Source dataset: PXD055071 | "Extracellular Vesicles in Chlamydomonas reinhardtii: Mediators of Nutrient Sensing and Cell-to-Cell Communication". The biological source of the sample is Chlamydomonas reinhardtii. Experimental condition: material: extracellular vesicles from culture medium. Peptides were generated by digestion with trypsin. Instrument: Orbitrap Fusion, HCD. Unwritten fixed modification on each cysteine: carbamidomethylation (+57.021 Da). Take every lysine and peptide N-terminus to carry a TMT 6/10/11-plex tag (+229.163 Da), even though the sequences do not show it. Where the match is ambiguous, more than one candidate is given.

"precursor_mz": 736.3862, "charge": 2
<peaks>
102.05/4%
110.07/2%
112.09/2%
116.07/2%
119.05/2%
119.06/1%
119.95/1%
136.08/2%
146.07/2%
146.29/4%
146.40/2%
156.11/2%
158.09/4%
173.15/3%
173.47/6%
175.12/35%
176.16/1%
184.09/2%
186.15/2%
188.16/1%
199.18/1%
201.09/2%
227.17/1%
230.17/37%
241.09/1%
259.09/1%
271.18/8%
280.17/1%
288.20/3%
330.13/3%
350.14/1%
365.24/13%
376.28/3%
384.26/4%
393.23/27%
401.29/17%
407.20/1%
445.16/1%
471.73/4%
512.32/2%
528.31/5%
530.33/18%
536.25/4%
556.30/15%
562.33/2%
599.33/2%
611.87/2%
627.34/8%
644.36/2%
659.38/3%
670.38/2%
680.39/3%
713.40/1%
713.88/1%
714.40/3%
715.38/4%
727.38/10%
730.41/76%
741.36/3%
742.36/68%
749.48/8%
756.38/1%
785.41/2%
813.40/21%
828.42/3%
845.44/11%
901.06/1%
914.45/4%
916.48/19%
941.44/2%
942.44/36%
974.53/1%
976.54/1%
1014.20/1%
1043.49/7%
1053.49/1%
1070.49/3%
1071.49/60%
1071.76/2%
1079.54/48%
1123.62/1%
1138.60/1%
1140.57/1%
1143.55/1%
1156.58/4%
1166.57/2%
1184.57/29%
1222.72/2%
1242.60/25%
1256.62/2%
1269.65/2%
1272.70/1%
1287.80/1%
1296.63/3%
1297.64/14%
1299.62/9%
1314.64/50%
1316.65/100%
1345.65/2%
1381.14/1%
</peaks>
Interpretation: YYADAEELLR
P(correct): 99%
PTMs: only the fixed ones
Elemental formula: C64[13C]4H103N14[15N]O21
Precursor mass error: +1.4 ppm
Bond coverage: 9 of 9
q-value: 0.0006
From protein: AAA+ ATPase domain-containing protein (CHLRE_17g747247v5, A0A2K3CS49)
Fragment ions: Imm-E = 102.05, Imm-R-NH3 = 112.09, Imm-Y = 136.08, y1-NH3 = 158.09, y1 = 175.12, internal-LL-CO = 199.18, internal-AE = 201.09, internal-LL = 227.17, tag ion = 230.17, internal-EE = 259.09, y2-NH3 = 271.18, y2 = 288.20, internal-AEE = 330.13, internal-YAD = 350.14, a1 = 365.24, y3-NH3 = 384.26, b1 = 393.23, y3 = 401.29, internal-DAEE = 445.16, y4-H2O = 512.32, y4 = 530.33, b2 = 556.30, b3 = 627.34, y5 = 659.38, prec-H2O 2+ = 727.38, y6 = 730.41, b4 = 742.36, a5 = 785.41, b5 = 813.40, y7-NH3 = 828.42, y7 = 845.44, a6 = 914.45, y8 = 916.48, b6 = 942.44, a7 = 1043.49, b7 = 1071.49, y9 = 1079.54, a8 = 1156.58, b8 = 1184.57, b9 = 1297.64